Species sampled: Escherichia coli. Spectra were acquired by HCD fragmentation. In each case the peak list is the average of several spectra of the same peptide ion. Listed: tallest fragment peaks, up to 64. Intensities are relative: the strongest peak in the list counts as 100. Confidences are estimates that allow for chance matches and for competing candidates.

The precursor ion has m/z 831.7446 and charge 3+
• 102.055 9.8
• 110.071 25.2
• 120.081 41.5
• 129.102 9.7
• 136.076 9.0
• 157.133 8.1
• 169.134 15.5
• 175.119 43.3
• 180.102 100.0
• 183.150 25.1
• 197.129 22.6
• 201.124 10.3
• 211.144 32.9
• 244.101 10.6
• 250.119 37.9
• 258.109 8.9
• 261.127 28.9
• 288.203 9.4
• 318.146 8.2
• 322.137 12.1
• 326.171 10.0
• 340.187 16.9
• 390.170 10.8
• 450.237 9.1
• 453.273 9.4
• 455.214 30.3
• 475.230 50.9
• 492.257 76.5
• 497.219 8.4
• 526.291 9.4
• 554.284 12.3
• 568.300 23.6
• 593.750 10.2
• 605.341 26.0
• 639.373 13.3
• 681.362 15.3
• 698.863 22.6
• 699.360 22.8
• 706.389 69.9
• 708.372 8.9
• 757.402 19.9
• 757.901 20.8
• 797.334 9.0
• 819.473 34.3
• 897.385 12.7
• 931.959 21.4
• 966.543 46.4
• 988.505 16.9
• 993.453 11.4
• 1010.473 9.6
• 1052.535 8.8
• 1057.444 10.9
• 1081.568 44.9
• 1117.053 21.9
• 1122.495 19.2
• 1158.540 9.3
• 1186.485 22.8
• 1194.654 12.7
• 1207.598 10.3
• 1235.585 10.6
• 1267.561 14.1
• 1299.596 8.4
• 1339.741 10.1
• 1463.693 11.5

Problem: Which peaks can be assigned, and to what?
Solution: 102.055 [immonium E], 120.081 [immonium F], 136.076 [immonium Y], 175.119 [y1], 183.150 [internal LP-CO], 197.129 [b2-CH4SO], 211.144 [internal LP], 258.109 [internal EQ], 261.127 [b2], 318.146 [internal PGY], 326.171 [b3-CH4SO], 390.170 [b3], 475.230 [y4-NH3], 492.257 [y4], 605.341 [y5], 706.389 [y6], 819.473 [y7], 931.959 [y16++], 966.543 [y8], 988.505 [y17++], 1052.535 [y18++], 1081.568 [y9], 1117.053 [y19++], 1122.495 [b10-CH4SO], 1186.485 [b10], 1194.654 [y10], 1235.585 [b11-CH4SO], 1463.693 [b13-CH4SO]

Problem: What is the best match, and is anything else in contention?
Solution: LM[+15.9949]EQITTSDELIDFLTLPGYR with a sodium ion in place of a proton (+21.982 Da); the site is not settled
Estimated confidence: secure, 99%

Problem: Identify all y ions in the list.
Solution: y1, y4, y5, y6, y7, y8, y9, y10, y16, y17, y18 and y19.

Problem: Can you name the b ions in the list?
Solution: b2, b3 and b10.

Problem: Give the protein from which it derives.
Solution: Malate synthase A (aceB, P08997), residues 510 to 530.

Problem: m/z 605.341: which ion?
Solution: The peak at m/z 605.341 is assigned to y5, which represents the last 5 residues (LPGYR), charge 1+.